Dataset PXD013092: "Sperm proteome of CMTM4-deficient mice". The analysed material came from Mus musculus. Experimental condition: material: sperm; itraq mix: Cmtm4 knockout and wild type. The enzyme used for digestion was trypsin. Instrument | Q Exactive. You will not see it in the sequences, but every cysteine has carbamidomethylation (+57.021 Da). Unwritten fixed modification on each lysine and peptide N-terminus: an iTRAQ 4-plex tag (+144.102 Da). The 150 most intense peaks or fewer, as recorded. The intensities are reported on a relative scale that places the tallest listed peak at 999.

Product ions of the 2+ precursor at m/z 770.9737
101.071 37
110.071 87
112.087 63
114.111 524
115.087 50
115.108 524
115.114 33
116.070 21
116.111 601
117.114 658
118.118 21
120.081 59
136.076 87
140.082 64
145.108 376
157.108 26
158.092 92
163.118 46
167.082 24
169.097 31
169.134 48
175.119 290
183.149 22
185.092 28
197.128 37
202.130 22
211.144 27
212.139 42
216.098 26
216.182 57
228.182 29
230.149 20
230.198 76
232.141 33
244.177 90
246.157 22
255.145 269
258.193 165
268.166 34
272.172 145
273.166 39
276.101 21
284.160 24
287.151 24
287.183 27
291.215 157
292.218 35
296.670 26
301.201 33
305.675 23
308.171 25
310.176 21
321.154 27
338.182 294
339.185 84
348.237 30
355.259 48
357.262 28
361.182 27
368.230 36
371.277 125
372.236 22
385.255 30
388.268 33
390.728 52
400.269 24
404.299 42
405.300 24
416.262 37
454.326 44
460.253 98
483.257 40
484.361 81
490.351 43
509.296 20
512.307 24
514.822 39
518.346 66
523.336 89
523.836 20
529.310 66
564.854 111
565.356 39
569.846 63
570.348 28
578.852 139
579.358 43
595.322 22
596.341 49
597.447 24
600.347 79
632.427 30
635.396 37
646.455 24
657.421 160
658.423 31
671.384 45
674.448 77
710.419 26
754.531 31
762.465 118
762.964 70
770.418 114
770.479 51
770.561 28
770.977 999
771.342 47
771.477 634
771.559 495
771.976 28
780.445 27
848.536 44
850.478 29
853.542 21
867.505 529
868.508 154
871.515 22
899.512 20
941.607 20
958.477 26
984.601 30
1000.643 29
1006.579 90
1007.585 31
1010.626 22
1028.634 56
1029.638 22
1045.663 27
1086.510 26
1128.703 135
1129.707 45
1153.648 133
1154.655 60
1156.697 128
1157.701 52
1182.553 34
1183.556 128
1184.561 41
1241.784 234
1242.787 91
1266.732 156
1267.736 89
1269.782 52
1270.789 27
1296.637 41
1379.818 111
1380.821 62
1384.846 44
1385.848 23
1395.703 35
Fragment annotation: 770.977: precursor^2+, 117.114: reporter, 771.477: precursor^2+ M+1, 116.111: reporter, 867.505: y8, 114.111: reporter, 115.108: reporter, 145.108: tag ion, 175.119: y1, 255.145: y2-NH3, 1241.784: a10, 258.193: b1, 657.421: b4-NH3, 1266.732: y11-NH3, 868.508: y8 M+1, 272.172: y2, 578.852: b9^2+, 1128.703: a9, 1153.648: y10-NH3, 1156.697: b9, 371.277: b2, 762.465: precursor-NH3^2+, 158.092: y1-NH3, 1242.787: a10 M+1, 1006.579: y9-NH3, 1267.736: y11-NH3 M+1, 600.347: y5, 674.448: b4, 230.198: a1, 762.964: precursor-NH3^2+ M+1, 518.346: b3, 112.087: R-NH3 immonium, 569.846: b9-H2O^2+, 1154.655: y10-NH3 M+1, 120.081: F immonium, 1028.634: b8, 1269.782: b10, 1157.701: b9 M+1, 596.341: int(PVASQL), 169.134: int(PV-CO), 1129.707: a9 M+1, 671.384: y6, 579.358: b9^2+ M+1, 490.351: a3, 483.257: int(PVASQ), 514.822: b8^2+, 197.128: int(PV), 101.071: Q immonium, 635.396: b10^2+, 368.230: y3-NH3, 268.166: int(PVA), 115.114: reporter, 1007.585: y9-NH3 M+1, 658.423: b4-NH3 M+1, 385.255: y3, 1000.643: a8, 850.478: y8-NH3, 570.348: b9-H2O^2+ M+1, 771.976: precursor^2+ M+2, 1270.789: b10 M+1, 211.144: int(LP), 216.098: int(SQ), 157.108: y1-H2O, 646.455: a4, 512.307: y9^2+, 1010.626: b8-H2O, 183.149: int(LP-CO), 1029.638: b8 M+1, 118.118: reporter M+1, 853.542: b6-NH3, 941.607: b7
Rank 1: ILFRPVASQLPR (99%)
Modified residues: only the fixed ones; Calculated mass: 1539.9371 Da; Precursor mass error: -2.8 ppm; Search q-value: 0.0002; From protein: Prohibitin 1 (Phb1, P67778); Position in protein: 94-105; Taxon: Mus musculus; Neutral mass: 1539.933 Da; Order not fixed by the main ion series: P5-V6